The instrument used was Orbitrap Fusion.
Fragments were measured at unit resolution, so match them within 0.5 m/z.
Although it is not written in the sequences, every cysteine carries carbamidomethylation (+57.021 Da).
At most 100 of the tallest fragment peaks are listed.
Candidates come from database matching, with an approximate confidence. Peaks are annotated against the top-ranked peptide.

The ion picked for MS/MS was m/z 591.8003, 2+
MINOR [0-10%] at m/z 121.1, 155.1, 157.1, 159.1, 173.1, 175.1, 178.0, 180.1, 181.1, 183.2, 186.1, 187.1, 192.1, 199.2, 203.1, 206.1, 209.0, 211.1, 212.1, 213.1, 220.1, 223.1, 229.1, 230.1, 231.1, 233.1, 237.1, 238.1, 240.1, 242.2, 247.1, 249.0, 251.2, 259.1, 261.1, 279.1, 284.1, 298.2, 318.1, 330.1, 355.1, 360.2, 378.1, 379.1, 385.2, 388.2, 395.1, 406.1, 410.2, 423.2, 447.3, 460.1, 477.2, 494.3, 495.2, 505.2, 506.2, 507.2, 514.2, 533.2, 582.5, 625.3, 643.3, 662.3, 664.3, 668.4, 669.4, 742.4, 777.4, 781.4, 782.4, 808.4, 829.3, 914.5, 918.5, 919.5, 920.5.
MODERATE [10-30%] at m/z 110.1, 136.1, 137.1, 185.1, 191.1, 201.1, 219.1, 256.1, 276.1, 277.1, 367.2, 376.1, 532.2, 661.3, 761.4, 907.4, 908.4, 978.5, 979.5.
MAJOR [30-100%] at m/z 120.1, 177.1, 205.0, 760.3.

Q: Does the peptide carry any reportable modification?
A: The answer is yes: a heavy SILAC label on K10.

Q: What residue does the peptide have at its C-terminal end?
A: Lysine, K.

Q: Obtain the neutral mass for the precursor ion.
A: Taking the proton mass 1.00728 off the m/z and then multiplying by 2 gives 1181.586 Da.

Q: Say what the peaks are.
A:
mz,ion
155.1,y1+ +K(+8.01)
256.1,y2+ +T
385.2,y3+ +E
532.2,y4+ +F
661.3,y5+ +E
760.3,y6+ +V
907.4,y7+ +F
978.5,y8+ +A
205.0,b2+ +GF
276.1,b3+ +A
423.2,b4+ +F
137.1,y1-H2O+
238.1,y2-H2O+
367.2,y3-H2O+
514.2,y4-H2O+
643.3,y5-H2O+
742.4,y6-H2O+
177.1,a2+
395.1,a4+
494.3,a5+
120.1,imm(F)
533.2,y4+ M+1
662.3,y5+ M+1
761.4,y6+ M+1
908.4,y7+ M+1
979.5,y8+ M+1

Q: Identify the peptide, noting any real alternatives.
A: GFAFVEFETK(+8.01) - 0.99

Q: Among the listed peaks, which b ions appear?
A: b2, b3 and b4.

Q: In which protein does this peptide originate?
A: La-related protein 7 (LARP7, Q4G0J3), residues 167 to 176.

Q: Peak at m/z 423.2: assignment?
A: Assignment for m/z 423.2: b4+, i.e. the first 4 residues (GFAF), charge 1+.